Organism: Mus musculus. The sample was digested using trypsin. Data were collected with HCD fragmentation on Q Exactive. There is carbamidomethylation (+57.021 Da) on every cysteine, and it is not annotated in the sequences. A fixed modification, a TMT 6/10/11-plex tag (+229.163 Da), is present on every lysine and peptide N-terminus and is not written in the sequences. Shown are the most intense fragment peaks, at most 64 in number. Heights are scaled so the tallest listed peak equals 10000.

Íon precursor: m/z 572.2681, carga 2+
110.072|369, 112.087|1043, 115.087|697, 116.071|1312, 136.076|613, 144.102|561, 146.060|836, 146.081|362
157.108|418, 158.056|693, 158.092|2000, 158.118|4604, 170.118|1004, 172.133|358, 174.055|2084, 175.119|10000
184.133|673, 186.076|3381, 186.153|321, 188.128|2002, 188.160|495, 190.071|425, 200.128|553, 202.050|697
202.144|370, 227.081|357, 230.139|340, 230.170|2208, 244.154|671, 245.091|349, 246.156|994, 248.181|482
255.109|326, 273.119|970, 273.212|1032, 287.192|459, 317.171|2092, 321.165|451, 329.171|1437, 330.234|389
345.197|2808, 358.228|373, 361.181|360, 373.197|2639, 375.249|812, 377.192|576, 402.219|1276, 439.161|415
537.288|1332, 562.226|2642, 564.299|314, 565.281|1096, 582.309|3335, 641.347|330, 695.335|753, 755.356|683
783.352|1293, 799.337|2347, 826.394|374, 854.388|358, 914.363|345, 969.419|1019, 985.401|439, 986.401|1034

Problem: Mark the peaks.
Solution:
* 175.119 = y1+
* 361.181 = y3+
* 799.337 = y6+
* 345.197 = b1+
* 402.219 = b2+
* 565.281 = b3+
* 783.352 = b4+
* 854.388 = b5+
* 969.419 = b6+
* 157.108 = y1-H2O+
* 158.092 = y1-NH3+
* 273.119 = y2-NH3+
* 562.226 = y4-NH3+
* 537.288 = a3+
* 755.356 = a4+
* 826.394 = a5+
* 439.161 = int(GYW[+31.9898])
* 112.087 = Imm-R-NH3
* 136.076 = Imm-Y
* 230.170 = tag ion

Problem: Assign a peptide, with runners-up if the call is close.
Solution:
1. DGYW[+31.9898]ADR	highly likely

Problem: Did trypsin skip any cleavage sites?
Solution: No.